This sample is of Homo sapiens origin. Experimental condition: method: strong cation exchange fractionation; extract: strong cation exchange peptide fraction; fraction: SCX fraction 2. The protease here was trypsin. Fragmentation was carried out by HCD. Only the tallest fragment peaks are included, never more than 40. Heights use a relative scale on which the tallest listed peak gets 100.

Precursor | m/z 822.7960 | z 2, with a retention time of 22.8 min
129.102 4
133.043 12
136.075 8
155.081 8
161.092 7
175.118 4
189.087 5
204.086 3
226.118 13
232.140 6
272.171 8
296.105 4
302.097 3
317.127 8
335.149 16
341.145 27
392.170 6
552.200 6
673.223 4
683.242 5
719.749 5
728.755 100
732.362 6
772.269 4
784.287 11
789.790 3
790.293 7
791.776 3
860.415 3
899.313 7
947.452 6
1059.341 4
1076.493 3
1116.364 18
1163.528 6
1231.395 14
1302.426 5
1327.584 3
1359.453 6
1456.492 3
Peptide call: TSPGADGC[Carbamidomethyl]DTMC[Carbamidomethyl]C[Carbamidomethyl]GR
Confidence in the match: confident, 99%
Molecular formula: C59H97N21O26S4 | Matched intensity: 74% | Bonds covered: 14 of 14 | Species: Homo sapiens | Observed mass: 1643.577 Da
Assigned peaks: y(1) = 175.118; y(2) = 232.140; y(3) = 392.170; y(4) = 552.200; y(5) = 683.242; y(6) = 784.287; y(7) = 899.313; y(8) = 1059.341; y(9) = 1116.364; y(10) = 1231.395; y(11) = 1302.426; y(12) = 1359.453; y(13) = 1456.492; y(13)(2+) = 728.755; y(14)(2+) = 772.269; b(2) = 189.087; y(13)-H2O(2+) = 719.749; a(2) = 161.092; internal PG = 155.081; internal PGA = 226.118; internal PGAD = 341.145; imm(C(cam)) = 133.043